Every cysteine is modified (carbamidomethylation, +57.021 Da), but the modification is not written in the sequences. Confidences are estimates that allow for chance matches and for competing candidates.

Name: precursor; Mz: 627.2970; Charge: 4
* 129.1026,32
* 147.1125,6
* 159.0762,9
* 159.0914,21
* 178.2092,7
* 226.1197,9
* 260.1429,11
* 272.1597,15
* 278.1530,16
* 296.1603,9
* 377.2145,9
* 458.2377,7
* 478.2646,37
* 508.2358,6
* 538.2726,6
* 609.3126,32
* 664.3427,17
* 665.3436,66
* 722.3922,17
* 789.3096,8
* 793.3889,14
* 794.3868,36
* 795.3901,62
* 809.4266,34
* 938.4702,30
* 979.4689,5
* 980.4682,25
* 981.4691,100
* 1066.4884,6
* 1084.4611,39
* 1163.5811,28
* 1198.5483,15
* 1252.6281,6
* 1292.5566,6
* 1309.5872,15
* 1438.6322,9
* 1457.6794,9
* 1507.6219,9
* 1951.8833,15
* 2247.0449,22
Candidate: MKPPTPDMDKSDPQESIMSLMK
Estimated confidence: 90%
Alternatives: none close
PTMs: none
Molecular formula: C105H176N26O36S4
Precursor mass error: -1.4 ppm
Explained intensity: 36%
Bond coverage: 10 of 21
Protein match: Calcyclin-binding protein (LOC113492383, A0A7E5VBK1)
Protein positions: 182-203
Protein's organism: Trichoplusia ni
Observed mass: 2505.159 Da
Residues whose order the peaks leave open: M1-K2, P3-T5, P6-D12, P13-Q14, S19-L20
Interpreted peaks:
- 129.1026: y1-H2O
- 147.1125: y1
- 260.1429: b2
- 278.1530: y2
- 296.1603: int PPT
- 478.2646: y4
- 538.2726: b5-NH3
- 609.3126: y5
- 722.3922: y6
- 809.4266: y7
- 938.4702: y8
- 1066.4884: y19-H2O++
- 1163.5811: y10
- 1951.8833: y17
- 2247.0449: y20

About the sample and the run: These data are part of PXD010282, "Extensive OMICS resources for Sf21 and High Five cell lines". Species in the dataset: Spodoptera frugiperda and Trichoplusia ni. The sample: strain: High Five; material: cells; extract: tryptic peptides, high pH reversed-phase prefractionated; method: MaxQuant Andromeda peak list, HCD FTMS. The proteins underwent trypsin digestion. Note that fragments of known charge are reported as if singly charged.